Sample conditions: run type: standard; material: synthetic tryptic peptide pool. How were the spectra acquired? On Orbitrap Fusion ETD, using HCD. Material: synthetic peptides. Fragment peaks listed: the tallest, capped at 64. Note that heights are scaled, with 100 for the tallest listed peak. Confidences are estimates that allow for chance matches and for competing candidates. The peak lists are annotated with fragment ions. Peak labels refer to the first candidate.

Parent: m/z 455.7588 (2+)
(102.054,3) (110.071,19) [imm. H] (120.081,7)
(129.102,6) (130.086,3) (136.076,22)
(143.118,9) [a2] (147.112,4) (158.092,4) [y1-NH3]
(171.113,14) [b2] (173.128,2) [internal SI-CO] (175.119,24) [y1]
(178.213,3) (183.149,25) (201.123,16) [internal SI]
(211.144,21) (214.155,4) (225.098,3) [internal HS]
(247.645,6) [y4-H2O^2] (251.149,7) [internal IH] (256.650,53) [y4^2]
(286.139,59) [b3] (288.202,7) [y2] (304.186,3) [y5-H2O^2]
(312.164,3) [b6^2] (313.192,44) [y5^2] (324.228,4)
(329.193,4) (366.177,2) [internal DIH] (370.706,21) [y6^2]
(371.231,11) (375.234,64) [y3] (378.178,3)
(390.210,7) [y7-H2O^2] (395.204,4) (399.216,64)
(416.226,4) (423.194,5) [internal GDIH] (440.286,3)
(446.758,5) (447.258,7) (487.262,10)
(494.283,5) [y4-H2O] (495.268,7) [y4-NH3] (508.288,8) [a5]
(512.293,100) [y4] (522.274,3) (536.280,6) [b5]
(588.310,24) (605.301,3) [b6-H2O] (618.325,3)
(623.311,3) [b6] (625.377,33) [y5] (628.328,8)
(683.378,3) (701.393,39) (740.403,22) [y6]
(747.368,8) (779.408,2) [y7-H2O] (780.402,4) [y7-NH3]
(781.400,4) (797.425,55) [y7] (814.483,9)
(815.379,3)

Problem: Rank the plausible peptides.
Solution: LGDIHSIR
Assignment confidence: 99%
Not ruled out: none found

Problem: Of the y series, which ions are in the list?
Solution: y1, y2, y3, y4, y5, y6 and y7.

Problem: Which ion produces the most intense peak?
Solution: m/z 512.293 corresponds to y4, i.e. the last 4 residues (HSIR), charge 1+.

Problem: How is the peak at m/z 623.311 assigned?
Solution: m/z 623.311 represents b6, namely the first 6 residues (LGDIHS), charge 1+.

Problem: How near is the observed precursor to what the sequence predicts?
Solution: The error is -0.2 ppm, given a calculated m/z of 455.7589.